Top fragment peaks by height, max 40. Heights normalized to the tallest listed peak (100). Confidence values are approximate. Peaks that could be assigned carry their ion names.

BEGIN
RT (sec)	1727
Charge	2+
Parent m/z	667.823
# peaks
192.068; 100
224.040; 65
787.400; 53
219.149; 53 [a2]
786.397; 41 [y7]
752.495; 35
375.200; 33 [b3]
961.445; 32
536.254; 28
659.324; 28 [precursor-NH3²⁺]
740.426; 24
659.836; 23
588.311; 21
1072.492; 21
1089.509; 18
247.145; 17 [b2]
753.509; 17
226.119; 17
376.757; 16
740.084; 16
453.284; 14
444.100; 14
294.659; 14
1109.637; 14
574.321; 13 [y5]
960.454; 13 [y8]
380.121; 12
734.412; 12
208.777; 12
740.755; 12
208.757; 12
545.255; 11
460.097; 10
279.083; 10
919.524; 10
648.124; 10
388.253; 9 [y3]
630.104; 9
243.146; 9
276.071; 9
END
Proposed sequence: FVQC[Propionamide]PDGELQK
Reliability: very strong
Runners-up: none close
Modified residues: propionamide on C4
Elemental formula: C58H91N15O19S
Share of listed intensity explained: 23%
Protein match: RuvB-like 2 (Ruvbl2, Q9WTM5)
Position in protein: 224-234
Residues the ladder does not order: F1-V2, P5-D6, G7-E8, L9-K11

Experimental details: This one is from Mus musculus. Peptides were produced with trypsin as the protease.